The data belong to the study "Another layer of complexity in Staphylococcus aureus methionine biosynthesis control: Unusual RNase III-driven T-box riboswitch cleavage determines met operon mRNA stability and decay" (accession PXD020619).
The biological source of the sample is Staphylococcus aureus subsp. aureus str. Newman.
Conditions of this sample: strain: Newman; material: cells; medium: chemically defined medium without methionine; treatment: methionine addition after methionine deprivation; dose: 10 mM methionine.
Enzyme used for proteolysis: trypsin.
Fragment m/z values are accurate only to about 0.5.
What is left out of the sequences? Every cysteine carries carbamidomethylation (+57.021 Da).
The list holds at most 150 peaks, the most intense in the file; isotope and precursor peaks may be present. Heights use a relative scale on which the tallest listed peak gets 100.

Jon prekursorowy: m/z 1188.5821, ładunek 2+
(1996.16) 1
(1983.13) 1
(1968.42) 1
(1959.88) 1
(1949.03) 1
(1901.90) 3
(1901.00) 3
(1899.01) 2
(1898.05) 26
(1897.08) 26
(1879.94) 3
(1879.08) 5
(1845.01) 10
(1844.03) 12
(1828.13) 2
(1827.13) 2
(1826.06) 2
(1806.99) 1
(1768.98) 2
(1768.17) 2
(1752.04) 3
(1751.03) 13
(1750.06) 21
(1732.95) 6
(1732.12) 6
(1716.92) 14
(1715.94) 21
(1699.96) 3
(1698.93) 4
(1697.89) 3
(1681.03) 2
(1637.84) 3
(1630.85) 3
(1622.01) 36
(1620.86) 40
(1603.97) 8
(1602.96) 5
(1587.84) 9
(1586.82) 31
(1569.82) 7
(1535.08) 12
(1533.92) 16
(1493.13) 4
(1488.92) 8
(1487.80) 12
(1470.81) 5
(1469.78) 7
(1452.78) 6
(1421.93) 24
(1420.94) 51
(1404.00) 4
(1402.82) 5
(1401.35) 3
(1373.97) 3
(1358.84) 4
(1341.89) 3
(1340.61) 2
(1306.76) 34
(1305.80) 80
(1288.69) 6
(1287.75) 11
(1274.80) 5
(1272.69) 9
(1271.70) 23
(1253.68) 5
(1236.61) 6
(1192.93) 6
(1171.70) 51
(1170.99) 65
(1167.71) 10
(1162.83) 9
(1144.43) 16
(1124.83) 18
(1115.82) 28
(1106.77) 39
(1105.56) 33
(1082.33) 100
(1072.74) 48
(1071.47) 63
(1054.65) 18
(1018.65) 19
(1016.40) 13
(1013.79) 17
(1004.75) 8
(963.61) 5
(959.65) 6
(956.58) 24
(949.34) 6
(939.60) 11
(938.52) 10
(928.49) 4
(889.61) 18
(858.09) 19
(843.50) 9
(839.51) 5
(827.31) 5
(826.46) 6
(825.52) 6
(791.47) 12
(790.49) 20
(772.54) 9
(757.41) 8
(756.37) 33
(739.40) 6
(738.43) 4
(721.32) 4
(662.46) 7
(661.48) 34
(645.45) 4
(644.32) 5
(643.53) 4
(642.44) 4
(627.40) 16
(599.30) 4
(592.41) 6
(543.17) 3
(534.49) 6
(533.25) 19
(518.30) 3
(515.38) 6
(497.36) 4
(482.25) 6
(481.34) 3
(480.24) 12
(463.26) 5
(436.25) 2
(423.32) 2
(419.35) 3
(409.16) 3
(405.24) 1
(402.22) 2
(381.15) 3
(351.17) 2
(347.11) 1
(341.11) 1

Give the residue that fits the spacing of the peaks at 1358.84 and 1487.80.
The gap is 128.96, which matches glutamate (E), residue mass 129.04.

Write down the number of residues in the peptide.
The peptide has 21 residues.

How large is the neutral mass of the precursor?
In daltons, 2375.150, from (m/z − 1.00728) × 2.

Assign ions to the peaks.
533.25 -> y5; 661.48 -> y6 +K; 790.49 -> y7 +E; 889.61 -> y8 +V; 1018.65 -> y9 +E; 1105.56 -> y10 +S; 1305.80 -> y12 +LS; 1420.94 -> y13 +D; 1533.92 -> y14 +L; 1620.86 -> y15 +S; 1750.06 -> y16 +E; 1897.08 -> y17 +F; 1013.79 -> y18^2 +E; 1082.33 -> y19^2 +H; 351.17 -> b3 +VNH; 480.24 -> b4 +E; 627.40 -> b5 +F; 756.37 -> b6 +E; 843.50 -> b7 +S; 956.58 -> b8 +L; 1071.47 -> b9 +D; 1271.70 -> b11 +LS; 1358.84 -> b12 +S; 1487.80 -> b13 +E; 1586.82 -> b14 +V; 1715.94 -> b15 +E; 1844.03 -> b16 +K; 1901.00 -> b17 +G; 1115.82 -> b20^2 +ESI; 515.38 -> y5-H2O; 643.53 -> y6-H2O; 772.54 -> y7-H2O; 1287.75 -> y12-H2O; 1402.82 -> y13-H2O; 1602.96 -> y15-H2O; 1603.97 -> y15-NH3; 1879.08 -> y17-H2O; 463.26 -> b4-NH3; 738.43 -> b6-H2O; 739.40 -> b6-NH3; 825.52 -> b7-H2O; 826.46 -> b7-NH3; 938.52 -> b8-H2O; 939.60 -> b8-NH3; 1054.65 -> b9-NH3; 1167.71 -> b10-NH3; 1253.68 -> b11-H2O; 1340.61 -> b12-H2O; 1469.78 -> b13-H2O; 1569.82 -> b14-NH3; 1697.89 -> b15-H2O; 599.30 -> a5; 928.49 -> a8; 481.34 -> b4 M+1; 662.46 -> y6 M+1; 757.41 -> b6 M+1; 791.47 -> y7 M+1; 1272.69 -> b11 M+1; 1306.76 -> y12 M+1; 1404.00 -> y13-H2O M+1; 1421.93 -> y13 M+1; 1488.92 -> b13 M+1; 1535.08 -> y14 M+1; 1587.84 -> b14 M+1; 1622.01 -> y15 M+1; 1716.92 -> b15 M+1; 1751.03 -> y16 M+1; 1845.01 -> b16 M+1; 1898.05 -> y17 M+1; 1901.90 -> b17 M+1

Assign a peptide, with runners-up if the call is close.
VNHEFESLDLSSEVEKGESIK (very high)

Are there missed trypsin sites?
Missed after K16; count 1.

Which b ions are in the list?
b3, b4, b5, b6, b7, b8, b9, b11, b12, b13, b14, b15, b16, b17 and b20.